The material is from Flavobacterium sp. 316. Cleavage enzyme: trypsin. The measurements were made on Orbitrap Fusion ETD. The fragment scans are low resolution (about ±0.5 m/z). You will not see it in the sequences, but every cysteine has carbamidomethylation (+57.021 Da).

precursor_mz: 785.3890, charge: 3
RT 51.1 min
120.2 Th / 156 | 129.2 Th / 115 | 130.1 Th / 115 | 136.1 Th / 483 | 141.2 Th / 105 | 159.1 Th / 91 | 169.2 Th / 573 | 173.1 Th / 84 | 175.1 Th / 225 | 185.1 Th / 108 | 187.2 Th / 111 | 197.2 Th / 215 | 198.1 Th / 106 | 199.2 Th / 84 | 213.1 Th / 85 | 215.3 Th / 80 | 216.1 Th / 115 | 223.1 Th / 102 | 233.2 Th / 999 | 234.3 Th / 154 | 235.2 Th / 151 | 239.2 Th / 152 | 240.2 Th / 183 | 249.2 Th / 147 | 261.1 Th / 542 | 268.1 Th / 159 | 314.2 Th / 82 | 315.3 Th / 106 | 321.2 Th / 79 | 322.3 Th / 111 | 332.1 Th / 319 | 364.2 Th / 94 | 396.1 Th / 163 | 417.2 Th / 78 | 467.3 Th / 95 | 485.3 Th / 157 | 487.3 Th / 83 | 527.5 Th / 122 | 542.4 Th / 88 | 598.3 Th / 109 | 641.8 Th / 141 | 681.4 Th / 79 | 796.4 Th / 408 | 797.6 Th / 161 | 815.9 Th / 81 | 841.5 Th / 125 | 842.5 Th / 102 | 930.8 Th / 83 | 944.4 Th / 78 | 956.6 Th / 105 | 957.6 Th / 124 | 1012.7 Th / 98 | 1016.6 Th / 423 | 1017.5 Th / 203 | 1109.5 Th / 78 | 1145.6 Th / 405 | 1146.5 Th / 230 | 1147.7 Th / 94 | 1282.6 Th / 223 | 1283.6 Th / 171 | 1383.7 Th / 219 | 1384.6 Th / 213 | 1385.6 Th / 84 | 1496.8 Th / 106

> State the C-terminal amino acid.
Arginine, written R.

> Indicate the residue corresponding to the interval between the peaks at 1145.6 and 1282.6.
The distance between the peaks is 137.0, which fits the residue mass of histidine (H), 137.1.

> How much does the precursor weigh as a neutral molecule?
Mass (neutral) 2353.145 Da, computed as (m/z − 1.00728) × 3.

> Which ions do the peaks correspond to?
120.2 Imm-F | 136.1 Imm-Y | 175.1 y1 | 233.2 a2 | 261.1 b2 | 314.2 b3-H2O | 321.2 y2-NH3 | 332.1 b3 | 467.3 y3-H2O or a4 | 485.3 y3 | 598.3 y4 | 641.8 y10²⁺ | 681.4 y5-H2O | 796.4 y6 | 797.6 y6 13C | 930.8 y15²⁺ | 1016.6 y8 | 1017.5 y8 13C | 1145.6 y9 | 1146.5 y9 13C | 1282.6 y10 | 1283.6 y10 13C | 1383.7 y11 | 1384.6 y11 13C | 1496.8 y12

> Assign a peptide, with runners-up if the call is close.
{"M(ox)LAYSYILTHEGYPTIFYR": "99%"}

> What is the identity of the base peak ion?
You are looking at a2 at m/z 233.2, which corresponds to the first 2 residues (ML), charge 1+, minus CO.